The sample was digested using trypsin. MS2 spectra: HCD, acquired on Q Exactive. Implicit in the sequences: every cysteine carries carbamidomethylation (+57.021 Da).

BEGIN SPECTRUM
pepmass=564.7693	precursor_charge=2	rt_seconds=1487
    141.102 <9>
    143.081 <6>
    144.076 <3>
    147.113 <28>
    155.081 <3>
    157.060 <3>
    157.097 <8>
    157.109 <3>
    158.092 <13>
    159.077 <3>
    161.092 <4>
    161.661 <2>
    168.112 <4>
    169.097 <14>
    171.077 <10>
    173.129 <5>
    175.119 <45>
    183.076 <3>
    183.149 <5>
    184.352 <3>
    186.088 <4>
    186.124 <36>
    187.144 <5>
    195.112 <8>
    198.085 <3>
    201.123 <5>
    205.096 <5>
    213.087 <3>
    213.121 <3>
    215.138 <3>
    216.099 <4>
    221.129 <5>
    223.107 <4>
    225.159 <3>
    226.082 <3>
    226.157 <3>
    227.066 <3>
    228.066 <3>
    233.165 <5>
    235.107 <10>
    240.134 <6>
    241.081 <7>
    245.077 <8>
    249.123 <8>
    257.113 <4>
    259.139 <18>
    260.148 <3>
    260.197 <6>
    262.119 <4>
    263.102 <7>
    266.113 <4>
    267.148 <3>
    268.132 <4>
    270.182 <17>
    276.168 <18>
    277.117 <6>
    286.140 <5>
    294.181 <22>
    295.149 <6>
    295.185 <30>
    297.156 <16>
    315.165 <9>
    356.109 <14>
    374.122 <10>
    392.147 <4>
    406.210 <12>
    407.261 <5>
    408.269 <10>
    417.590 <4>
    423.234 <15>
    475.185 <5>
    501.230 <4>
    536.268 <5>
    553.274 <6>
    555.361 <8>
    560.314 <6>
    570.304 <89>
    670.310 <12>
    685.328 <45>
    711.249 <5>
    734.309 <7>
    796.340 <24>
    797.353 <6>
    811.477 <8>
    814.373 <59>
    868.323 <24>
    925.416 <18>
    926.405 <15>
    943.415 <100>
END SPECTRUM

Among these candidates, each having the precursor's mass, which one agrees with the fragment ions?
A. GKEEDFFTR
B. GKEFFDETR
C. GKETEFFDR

A = GKEEDFFTR. Matching the b and y ions to the spectrum gives 9 for A, 7 for B and 6 for C.

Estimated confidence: confident, 99%
Peak assignments: y1 = 175.119, y2 = 276.168, y3 = 423.234, y4 = 570.304, y5 = 685.328, y6 = 814.373, y7 = 943.415, b2 = 186.124, b3 = 315.165, y1-H2O = 157.109, y1-NH3 = 158.092, y2-NH3 = 259.139, y3-NH3 = 406.210, y4-NH3 = 553.274, y6-NH3 = 797.353, b2-H2O = 168.112, b2-NH3 = 169.097, b3-H2O = 297.156, int. FT-CO = 221.129, int. ED-H2O = 227.066, int. DF-CO = 235.107, int. ED = 245.077, int. FT = 249.123, int. DF = 263.102, int. EED-H2O = 356.109, int. EED = 374.122, int. EDF = 392.147